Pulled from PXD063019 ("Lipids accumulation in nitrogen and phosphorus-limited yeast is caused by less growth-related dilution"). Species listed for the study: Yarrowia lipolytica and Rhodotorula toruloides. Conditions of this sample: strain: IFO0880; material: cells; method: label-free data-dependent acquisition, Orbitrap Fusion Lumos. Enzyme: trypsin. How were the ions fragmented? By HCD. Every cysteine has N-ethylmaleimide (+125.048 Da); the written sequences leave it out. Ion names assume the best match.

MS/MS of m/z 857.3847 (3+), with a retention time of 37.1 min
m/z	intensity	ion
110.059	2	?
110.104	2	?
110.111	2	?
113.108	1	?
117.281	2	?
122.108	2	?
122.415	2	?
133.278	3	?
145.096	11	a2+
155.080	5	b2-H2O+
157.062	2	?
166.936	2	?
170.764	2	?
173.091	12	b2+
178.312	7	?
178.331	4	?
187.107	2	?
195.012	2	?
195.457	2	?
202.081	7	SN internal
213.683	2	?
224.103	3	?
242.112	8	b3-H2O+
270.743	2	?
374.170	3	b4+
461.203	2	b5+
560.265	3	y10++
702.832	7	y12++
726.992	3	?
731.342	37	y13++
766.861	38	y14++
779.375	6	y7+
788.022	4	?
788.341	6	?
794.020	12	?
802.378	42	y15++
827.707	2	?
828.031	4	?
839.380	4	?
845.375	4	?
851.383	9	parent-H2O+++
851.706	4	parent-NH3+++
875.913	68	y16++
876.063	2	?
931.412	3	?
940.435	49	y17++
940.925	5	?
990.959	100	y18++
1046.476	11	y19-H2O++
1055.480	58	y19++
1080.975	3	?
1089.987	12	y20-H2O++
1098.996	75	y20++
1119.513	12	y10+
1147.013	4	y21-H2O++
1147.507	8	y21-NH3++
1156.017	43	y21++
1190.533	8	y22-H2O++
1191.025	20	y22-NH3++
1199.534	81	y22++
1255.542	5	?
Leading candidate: ATSNSETEFAAGREPNEMSRPTTS
Reliability: 0.99
Modified residues: none
Theoretical neutral mass: 2569.1351 Da
Mass error: -1.1 ppm
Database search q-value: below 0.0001
Neutral mass: 2569.132 Da